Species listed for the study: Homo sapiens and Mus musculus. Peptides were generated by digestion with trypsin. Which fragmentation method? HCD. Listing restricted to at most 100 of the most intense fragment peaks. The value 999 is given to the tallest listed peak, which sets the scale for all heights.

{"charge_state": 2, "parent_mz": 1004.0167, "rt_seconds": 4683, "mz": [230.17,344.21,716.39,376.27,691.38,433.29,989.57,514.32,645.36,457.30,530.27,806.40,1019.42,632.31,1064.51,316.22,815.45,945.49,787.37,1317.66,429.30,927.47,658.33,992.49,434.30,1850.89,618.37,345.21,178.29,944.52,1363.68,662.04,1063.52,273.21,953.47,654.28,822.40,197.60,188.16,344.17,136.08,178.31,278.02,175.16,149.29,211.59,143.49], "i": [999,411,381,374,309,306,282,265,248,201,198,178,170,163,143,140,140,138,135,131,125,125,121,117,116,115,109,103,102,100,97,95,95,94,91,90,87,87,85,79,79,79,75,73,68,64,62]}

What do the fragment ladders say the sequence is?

For the precursor at m/z 1004.0167 in charge state 2+, the neutral mass is 2006.019 Da.

Reading the y ions from the C-terminus, with water plus a proton (19.018) as the start:
y1 376.27: +357.25 = K(+229.16)
y2 433.29: +57.02 = G
y4 691.38: +258.09 = a mass that would fit E + E
y5 806.40: +115.02 = D
y6 992.49: +186.09 = W
y7 1063.52: +71.03 = A
MH+ minus the last y ion: 943.51 = an unresolved gap

Here is the b series, read from the N-terminus and starting from a proton (1.007):
b1 344.21: +343.20 = N with the terminal +229.16
b2 457.30: +113.09 = L/I
b3 514.32: +57.02 = G
b4 645.36: +131.04 = M
b5 716.39: +71.03 = A
b6 815.45: +99.06 = V

From b 815.45, y 1063.52 and the neutral mass: 129.06 = E

Reading, N- to C-terminus: (+229.16)-NLGMAVEAWD(258.09 Da)GK(+229.16) (unresolved stretches are given as masses). L stands for leucine or isoleucine, which have the same mass.

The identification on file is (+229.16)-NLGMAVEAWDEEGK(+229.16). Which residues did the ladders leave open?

EE accounts for the 258.09 gap (calc. 258.085).
The whole peptide comes to 2006.018 Da, against 2006.019 measured.

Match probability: 0.99
Assigned peaks:
- intact tag, 230.17
- a1, 316.22
- b1, 344.21
- y1, 376.27
- a2, 429.30
- y2, 433.29
- b2, 457.30
- b3, 514.32
- b4, 645.36
- y4, 691.38
- b5, 716.39
- y5, 806.40
- b6, 815.45
- b7-NH3, 927.47
- b7, 944.52
- y6, 992.49
- y7, 1063.52